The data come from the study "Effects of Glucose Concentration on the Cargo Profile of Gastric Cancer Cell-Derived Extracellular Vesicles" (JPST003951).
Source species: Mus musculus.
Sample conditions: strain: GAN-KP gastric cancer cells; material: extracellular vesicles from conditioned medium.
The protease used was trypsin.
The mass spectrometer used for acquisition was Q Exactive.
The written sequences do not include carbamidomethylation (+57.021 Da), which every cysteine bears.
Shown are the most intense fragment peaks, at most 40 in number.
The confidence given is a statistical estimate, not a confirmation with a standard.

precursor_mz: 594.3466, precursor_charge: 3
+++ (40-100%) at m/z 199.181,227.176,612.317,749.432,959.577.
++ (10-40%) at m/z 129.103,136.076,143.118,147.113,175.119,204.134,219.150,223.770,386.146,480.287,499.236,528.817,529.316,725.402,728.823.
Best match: CPQILIPPLFNLLSR
Confidence: 0.99
PTMs: only the fixed ones; Formula: C83H137N21O20S; Monoisotopic mass: 1780.0069 Da; Share of listed intensity explained: 80%; Backbone bonds with an ion: 7 of 14; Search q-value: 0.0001; From protein: HEAT repeat-containing protein 1 (Heatr1, G3X9B1); Location: 1222-1236; Taxon: Mus musculus; Neutral mass: 1780.018 Da
What each peak is: [(175.12, "y1"), (199.18, "internal IL-28"), (227.18, "internal IL"), (386.15, "b3"), (480.29, "y8^2"), (499.24, "b4"), (528.82, "y9^2"), (529.32, "y9^2 13C"), (612.32, "b5"), (725.40, "b6"), (749.43, "y6"), (959.58, "y8")]